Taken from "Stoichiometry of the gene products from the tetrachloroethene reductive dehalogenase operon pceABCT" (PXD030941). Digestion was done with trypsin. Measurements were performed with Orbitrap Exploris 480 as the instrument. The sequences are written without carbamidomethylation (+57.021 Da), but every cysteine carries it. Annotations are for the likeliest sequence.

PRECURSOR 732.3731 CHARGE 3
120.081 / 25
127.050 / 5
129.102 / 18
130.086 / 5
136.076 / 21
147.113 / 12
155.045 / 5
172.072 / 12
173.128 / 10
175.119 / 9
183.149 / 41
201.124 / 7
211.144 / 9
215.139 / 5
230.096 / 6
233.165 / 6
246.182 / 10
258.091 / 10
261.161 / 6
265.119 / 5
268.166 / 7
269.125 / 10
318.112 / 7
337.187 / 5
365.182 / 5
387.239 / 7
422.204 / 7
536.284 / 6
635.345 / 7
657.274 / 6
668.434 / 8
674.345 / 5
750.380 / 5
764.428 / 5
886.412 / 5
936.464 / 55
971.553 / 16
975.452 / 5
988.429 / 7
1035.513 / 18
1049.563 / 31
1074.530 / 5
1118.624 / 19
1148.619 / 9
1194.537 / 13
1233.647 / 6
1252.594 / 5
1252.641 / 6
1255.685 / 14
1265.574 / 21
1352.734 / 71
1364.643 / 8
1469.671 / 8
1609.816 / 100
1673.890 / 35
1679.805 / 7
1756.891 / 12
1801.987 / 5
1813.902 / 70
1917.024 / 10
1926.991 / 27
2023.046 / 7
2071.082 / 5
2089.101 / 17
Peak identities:
mz,ion
147.11,y1 +K
246.18,y2 +V
173.13,y3++ +V
971.55,y9
1118.62,y10 +F
1255.69,y11 +H
1352.73,y12 +P
1609.82,y14 +PC
1756.89,y15 +F
1813.90,y16 +G
1926.99,y17 +I
172.07,b2 +GN
269.13,b3 +P
129.10,y1-H2O
130.09,y1-NH3
155.05,b2-NH3
365.18,b4-NH3
422.20,b5-NH3
183.15,int PI-CO
211.14,int PI
230.10,int PC-CO
258.09,int PC
268.17,int PIG
120.08,imm F
Matches:
  GNPIGFPCPHFAQINEAVVK 99%
Modifications: only the fixed ones
Measured neutral mass: 2194.097 Da